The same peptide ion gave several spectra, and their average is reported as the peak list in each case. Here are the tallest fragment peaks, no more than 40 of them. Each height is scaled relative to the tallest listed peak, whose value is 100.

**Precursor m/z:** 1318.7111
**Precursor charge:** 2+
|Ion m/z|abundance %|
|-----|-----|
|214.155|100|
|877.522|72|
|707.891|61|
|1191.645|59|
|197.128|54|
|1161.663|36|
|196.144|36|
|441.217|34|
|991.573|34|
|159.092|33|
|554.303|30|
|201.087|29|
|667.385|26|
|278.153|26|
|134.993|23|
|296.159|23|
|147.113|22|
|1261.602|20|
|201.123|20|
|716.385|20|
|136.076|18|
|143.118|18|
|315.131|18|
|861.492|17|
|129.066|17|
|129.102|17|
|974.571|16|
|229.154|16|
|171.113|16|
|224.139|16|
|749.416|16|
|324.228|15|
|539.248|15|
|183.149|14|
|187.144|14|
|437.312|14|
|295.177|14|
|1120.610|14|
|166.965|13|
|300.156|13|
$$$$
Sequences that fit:
#1 M(+15.99)STTIEKIQRQIAENPILLYMK | fairly confident
Modified residues: oxidation on M1; Calculated mass: 2635.4077 Da; Share of listed intensity explained: 43%; Protein's organism: Escherichia coli
Matched peaks: 877.522 = y(7); 707.891 = y(12)-H2O^2; 1191.645 = y(10); 441.217 = y(3); 991.573 = y(8); 554.303 = y(4); 667.385 = y(5); 278.153 = y(2); 147.113 = y(1); 136.076 = immonium Y; 315.131 = internal-AEN; 129.102 = y(1)-H2O; 324.228 = internal-PIL; 437.312 = internal-PILL; 1120.610 = y(9)

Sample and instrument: Sampled organism(s): Escherichia coli. How were the ions fragmented? By HCD.